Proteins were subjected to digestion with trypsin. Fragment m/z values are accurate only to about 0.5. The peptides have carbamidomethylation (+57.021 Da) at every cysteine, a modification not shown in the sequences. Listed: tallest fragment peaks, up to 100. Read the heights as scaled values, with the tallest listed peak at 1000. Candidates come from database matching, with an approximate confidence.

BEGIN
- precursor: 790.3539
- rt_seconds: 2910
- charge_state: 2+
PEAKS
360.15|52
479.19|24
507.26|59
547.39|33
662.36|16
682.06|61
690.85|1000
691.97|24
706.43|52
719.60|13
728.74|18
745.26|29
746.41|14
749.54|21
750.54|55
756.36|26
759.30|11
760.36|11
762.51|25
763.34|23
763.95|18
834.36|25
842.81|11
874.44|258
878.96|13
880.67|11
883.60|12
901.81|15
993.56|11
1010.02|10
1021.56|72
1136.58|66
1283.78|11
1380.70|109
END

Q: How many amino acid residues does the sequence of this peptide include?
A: It contains 14 residues.

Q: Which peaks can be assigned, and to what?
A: {"547.39": "y5", "662.36": "y6 +D", "874.44": "y8 +PD", "1021.56": "y9 +F", "1136.58": "y10 +D", "1380.70": "y12 +PF", "690.85": "y12++", "706.43": "b6"}

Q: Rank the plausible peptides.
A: AQPFDFPDDSQNAK
Confidence: high

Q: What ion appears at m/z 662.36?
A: The annotation at m/z 662.36 is y6, which stands for the last 6 residues (DSQNAK), charge 1+.

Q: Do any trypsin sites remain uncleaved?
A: No.

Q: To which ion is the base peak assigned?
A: m/z 690.85 is assigned as y12++, that is, the last 12 residues (PFDFPDDSQNAK), charge 2+.